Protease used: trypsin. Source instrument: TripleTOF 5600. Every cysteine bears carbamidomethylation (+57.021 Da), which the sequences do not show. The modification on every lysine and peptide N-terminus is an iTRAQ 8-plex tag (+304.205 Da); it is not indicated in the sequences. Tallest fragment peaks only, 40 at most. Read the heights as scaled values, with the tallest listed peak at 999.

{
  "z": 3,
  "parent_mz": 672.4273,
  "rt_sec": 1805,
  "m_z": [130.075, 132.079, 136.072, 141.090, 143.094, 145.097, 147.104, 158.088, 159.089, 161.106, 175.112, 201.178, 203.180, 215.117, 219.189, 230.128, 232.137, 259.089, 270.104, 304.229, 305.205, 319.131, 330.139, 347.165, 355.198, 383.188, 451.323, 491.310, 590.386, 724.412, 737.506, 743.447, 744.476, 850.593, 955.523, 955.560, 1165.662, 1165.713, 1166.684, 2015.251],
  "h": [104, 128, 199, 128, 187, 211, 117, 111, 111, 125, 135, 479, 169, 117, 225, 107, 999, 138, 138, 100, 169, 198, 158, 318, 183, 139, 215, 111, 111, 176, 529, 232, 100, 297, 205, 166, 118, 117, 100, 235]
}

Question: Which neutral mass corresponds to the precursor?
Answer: 2014.260 Da, which is the difference m/z − 1.00728 multiplied by 3.

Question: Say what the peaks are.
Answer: 232.137: y2, 347.165: y3, 743.447: y7, 955.523: y9, 1165.662: y11, 737.506: b1, 850.593: b2, 215.117: y2-NH3, 330.139: y3-NH3, 383.188: internal-LPDG

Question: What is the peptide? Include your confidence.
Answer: KLPLPDGILIN[Deamidated]GR - 0.99

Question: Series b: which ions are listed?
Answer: b1 and b2.

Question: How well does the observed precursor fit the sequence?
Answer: A theoretical m/z of 672.4206 puts the error at +9.9 ppm.